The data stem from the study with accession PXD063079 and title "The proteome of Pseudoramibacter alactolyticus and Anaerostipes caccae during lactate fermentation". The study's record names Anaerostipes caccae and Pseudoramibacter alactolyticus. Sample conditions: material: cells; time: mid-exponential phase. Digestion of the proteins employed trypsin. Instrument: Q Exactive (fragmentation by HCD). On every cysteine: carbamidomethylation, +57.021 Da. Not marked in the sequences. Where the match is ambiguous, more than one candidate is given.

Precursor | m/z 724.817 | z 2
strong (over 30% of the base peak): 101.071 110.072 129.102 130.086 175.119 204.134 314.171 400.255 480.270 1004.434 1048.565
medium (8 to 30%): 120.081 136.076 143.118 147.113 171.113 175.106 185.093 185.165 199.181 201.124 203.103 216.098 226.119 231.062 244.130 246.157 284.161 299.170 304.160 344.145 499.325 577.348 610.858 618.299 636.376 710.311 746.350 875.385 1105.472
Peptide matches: {"DDLTEEQWQER": 0.99}
Modifications: none; Elemental formula: C60H89N17O25; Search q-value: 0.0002; Taxon: Anaerostipes caccae; Precursor neutral mass: 1447.619 Da
Assigned peaks:
175.119: y1
101.071: Imm-Q
1004.434: y7
1105.472: y8
618.299: y4
875.385: y6
746.350: y5
344.145: b3
231.062: b2
304.160: y2